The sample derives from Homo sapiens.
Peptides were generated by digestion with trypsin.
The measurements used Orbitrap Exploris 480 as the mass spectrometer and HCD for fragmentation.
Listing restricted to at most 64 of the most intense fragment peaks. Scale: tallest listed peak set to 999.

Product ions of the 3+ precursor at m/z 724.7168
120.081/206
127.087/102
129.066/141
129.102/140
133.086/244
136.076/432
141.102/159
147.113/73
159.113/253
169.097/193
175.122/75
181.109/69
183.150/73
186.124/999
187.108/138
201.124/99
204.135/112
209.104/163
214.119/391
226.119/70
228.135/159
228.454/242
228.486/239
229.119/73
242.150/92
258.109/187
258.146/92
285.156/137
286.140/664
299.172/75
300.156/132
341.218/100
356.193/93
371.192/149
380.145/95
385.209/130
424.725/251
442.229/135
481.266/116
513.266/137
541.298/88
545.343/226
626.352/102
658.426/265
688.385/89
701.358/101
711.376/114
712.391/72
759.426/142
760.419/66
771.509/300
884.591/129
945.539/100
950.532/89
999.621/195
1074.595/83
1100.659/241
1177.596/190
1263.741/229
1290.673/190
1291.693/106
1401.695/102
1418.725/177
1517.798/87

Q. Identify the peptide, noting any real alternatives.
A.
  NVAADIAVQLCESVANKLEGK - almost certain

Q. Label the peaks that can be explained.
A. 129.10 -> y1-H2O, 147.11 -> y1, 186.12 -> a2, 187.11 -> y2-NH3, 204.14 -> y2, 214.12 -> b2, 242.15 -> int. VAA, 258.11 -> int. AAD, 258.15 -> int. SVA, 285.16 -> b3, 299.17 -> int. AVQ, 300.16 -> int. ADI, 341.22 -> int. VQL, 356.19 -> b4, 371.19 -> int. AADI, 701.36 -> y13-NH3^2+, 945.54 -> y9, 1177.60 -> y11, 1290.67 -> y12, 1401.70 -> y13-NH3, 1418.73 -> y13, 1517.80 -> y14

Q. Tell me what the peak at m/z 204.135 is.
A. The annotation at m/z 204.135 is y2, which stands for the last 2 residues (GK), charge 1+.

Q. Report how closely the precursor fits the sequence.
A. Using the theoretical m/z of 724.7158, one obtains an error of +1.4 ppm.

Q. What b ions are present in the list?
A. b2, b3 and b4.

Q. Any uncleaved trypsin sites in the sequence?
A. No cut occurred after K17, so the count is 1.